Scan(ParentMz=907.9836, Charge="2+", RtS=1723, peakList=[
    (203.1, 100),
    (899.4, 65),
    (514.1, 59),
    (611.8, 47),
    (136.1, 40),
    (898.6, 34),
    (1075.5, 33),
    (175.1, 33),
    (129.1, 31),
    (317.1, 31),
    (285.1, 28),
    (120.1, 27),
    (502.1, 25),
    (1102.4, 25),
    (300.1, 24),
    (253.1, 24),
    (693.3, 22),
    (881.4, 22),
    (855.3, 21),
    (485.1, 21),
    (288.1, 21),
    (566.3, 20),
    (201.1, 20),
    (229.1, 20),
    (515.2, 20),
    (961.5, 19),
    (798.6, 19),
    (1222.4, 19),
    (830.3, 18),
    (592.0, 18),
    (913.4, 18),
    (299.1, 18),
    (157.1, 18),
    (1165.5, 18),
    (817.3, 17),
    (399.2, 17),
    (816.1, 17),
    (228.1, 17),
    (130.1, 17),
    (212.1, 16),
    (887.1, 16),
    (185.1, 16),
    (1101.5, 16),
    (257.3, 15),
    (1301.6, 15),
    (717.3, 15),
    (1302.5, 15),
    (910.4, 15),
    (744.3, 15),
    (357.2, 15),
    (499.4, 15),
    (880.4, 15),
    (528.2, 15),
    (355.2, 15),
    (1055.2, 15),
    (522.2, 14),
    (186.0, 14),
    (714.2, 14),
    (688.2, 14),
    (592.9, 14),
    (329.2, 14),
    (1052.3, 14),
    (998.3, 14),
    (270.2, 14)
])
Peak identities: y1-H2O+ at 157.1; y1+ at 175.1; b2-NH3+ at 253.1; b2+ at 270.2; b3+ at 399.2; y4-NH3+ at 485.1; y4+ at 502.1; b4+ at 514.1; b4+ isotope at 515.2; y6+ at 717.3; y7+ at 830.3; precursor-H2O++ at 898.6; y8+ at 961.5; y9+ at 1075.5; y11+ at 1301.6; y11+ isotope at 1302.5
Hits:
1. LREDLINMLSQPMVR: 0.99
PTMs: none
Theoretical neutral mass: 1813.9543 Da
Precursor mass error: -0.9 ppm
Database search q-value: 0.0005
Source protein: LD24721p (Sgt, Q9VJD4)

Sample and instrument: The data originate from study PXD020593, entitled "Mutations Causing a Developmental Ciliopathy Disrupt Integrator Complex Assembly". Species listed for the study: Drosophila melanogaster and Homo sapiens. Recorded for this sample: strain: S2. The peptides result from digestion with trypsin. Analysis was carried out on Orbitrap Fusion. Fragment masses are of low resolution, good to about 0.5 m/z.